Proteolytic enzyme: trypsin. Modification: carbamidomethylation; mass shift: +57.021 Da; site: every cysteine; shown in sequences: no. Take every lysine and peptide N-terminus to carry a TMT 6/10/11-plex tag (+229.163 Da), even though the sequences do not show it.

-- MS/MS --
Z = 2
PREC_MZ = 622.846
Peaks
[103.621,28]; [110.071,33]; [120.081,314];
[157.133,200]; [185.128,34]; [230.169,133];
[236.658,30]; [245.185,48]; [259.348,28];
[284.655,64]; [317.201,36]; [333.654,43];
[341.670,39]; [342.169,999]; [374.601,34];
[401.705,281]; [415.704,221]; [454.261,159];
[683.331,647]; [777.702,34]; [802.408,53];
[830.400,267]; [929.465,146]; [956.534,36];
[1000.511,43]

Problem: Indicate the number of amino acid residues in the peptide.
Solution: 9 residues long.

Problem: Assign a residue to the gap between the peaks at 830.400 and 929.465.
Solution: Delta = 99.065; match: valine (V) (residue mass 99.068).

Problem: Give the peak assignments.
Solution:
* 245.185 = y2 +IL
* 317.201 = b1 +S
* 454.261 = b2 +H
* 683.331 = b4 +ND
* 342.169 = b4^2
* 830.400 = b5 +F
* 415.704 = b5^2
* 929.465 = b6 +V
* 1000.511 = b7 +A
* 333.654 = b4-NH3^2
* 802.408 = a5
* 157.133 = AI-CO internal
* 185.128 = AI internal
* 110.071 = immonium H
* 120.081 = immonium F
* 230.169 = whole tag

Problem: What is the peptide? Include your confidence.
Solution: SHNDFVAIL (prob. 99%)

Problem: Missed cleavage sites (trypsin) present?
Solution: It has none.